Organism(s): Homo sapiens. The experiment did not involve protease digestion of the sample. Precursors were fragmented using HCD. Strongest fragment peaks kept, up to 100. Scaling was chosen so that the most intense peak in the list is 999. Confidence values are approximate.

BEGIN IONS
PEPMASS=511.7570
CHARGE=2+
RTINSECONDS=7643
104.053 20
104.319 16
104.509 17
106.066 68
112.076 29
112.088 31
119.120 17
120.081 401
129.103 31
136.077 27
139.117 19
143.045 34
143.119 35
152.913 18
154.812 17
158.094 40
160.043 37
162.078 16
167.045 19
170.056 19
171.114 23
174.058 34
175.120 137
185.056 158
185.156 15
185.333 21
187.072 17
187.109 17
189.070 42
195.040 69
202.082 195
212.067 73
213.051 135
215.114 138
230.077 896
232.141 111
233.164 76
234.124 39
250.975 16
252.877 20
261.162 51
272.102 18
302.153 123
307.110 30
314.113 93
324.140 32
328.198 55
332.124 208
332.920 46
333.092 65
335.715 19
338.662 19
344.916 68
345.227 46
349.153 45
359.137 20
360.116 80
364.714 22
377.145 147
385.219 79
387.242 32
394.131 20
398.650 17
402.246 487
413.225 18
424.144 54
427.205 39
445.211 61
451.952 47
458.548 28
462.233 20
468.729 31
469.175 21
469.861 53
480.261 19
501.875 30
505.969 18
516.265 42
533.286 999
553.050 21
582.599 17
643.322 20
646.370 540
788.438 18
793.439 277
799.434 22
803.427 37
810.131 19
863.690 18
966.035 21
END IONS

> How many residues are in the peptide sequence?
It has 9 residues.

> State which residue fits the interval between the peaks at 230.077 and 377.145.
The gap equals 147.068 and corresponds to phenylalanine (F), which has a residue mass of 147.068.

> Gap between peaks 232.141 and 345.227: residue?
The gap equals 113.086 and corresponds to leucine or isoleucine (L/I), which has a residue mass of 113.084.

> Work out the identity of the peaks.
y5 (533.29) | b2 (230.08) | y6 (646.37) | y4 (402.25) | imm(F) (120.08) | y7 (793.44) | a2 (202.08) | b3 (377.15) | y2-17 (215.11) | y1 (175.12) | b2-17 (213.05) | int. LMG (302.15) | y2 (232.14) | b3-17 (360.12) | y4-17 (385.22) | int. FL-28 (233.16) | b2-18 (212.07) | y3-17 (328.20) | int. FL (261.16) | y3 (345.23) | a3 (349.15) | int. MG (189.07) | y5-17 (516.27) | y1-17 (158.09) | int. GI-28 (143.12) | imm(R-17) (112.09) | int. GI (171.11) | imm(M) (104.05) | b3-18 (359.14)

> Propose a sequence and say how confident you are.
DNFLMGIGR - confident

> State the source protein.
Casein kinase I isoform alpha (CSNK1A1, P48729), residues 140 to 148.

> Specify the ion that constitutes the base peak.
m/z 533.286 is assigned as y5, that is, the last 5 residues (MGIGR), charge 1+.

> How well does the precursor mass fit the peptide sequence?
Error in ppm: -2.0 (calculated m/z 511.7580).

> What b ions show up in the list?
b2 and b3.